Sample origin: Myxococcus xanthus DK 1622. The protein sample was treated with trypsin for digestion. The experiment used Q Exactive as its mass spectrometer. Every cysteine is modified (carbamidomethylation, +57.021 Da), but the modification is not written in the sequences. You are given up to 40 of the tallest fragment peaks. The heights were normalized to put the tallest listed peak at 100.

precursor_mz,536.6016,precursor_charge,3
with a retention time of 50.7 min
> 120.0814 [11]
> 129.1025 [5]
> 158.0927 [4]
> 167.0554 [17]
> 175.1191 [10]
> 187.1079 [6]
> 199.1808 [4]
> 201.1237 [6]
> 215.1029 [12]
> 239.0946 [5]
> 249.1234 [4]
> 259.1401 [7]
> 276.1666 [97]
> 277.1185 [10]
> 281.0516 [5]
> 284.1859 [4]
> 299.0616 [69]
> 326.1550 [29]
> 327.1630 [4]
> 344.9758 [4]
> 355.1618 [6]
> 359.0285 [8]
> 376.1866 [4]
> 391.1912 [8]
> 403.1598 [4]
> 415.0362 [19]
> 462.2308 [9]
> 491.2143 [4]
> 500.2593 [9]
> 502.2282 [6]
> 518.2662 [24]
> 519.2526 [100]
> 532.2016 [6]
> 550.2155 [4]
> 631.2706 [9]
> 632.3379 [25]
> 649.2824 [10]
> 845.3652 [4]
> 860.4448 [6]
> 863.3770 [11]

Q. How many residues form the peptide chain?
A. Number of residues: 15.

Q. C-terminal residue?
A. Arginine [R].

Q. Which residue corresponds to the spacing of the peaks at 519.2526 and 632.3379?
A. Peak-to-peak difference 113.0853; matches leucine or isoleucine (L/I), residue mass 113.0841.

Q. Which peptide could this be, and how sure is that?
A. {"VDGTFEVDLLGADTR": "99%"}

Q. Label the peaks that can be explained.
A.
imm F: 120.0814
y(1)-NH3: 158.0927
y(1): 175.1191
a(2): 187.1079
b(2): 215.1029
internal TF: 249.1234
y(2)-NH3: 259.1401
y(2): 276.1666
internal FE: 277.1185
b(4)-H2O: 355.1618
internal FEV: 376.1866
y(3): 391.1912
y(4): 462.2308
internal FEVD: 491.2143
b(5)-H2O: 502.2282
y(5): 519.2526
b(6)-H2O: 631.2706
y(6): 632.3379
b(6): 649.2824
b(8)-H2O: 845.3652
y(8): 860.4448
b(8): 863.3770

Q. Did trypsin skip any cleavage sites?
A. No missed cleavages.

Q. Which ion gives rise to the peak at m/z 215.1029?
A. m/z 215.1029 is due to b(2), that is, the first 2 residues (VD), charge 1+.